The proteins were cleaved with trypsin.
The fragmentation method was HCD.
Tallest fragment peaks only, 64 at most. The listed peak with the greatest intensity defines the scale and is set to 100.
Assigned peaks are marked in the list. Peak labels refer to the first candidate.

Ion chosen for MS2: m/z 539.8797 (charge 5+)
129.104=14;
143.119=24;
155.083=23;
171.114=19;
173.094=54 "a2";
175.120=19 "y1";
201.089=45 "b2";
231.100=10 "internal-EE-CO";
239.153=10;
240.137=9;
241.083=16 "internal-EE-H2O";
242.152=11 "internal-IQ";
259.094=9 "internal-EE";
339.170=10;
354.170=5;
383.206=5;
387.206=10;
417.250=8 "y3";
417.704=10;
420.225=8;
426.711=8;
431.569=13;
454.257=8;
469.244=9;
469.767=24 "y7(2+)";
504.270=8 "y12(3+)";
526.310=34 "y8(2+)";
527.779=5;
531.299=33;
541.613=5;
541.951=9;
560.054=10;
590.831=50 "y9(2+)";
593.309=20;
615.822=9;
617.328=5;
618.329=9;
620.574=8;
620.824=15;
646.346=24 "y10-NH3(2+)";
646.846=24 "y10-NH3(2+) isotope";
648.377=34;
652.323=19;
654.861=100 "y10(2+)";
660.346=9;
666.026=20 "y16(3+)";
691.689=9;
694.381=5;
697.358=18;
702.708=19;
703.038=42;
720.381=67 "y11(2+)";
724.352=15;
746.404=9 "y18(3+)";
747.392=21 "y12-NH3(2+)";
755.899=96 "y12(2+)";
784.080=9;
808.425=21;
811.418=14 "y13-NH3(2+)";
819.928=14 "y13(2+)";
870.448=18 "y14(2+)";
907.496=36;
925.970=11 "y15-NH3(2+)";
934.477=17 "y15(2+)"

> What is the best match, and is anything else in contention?
AEEEIQKQTQAMQELHRVELER
Match probability: 99%
Close rivals: none

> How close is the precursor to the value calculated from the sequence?
The theoretical m/z is 539.8752, which gives an error of +8.4 ppm.

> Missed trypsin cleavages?
2, namely after K7 and R17.

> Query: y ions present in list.
y1, y3, y7, y8, y9, y10, y11, y12, y13, y14, y15, y16 and y18.

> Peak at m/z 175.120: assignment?
What appears at m/z 175.120 is y1, namely the last residue (R), charge 1+.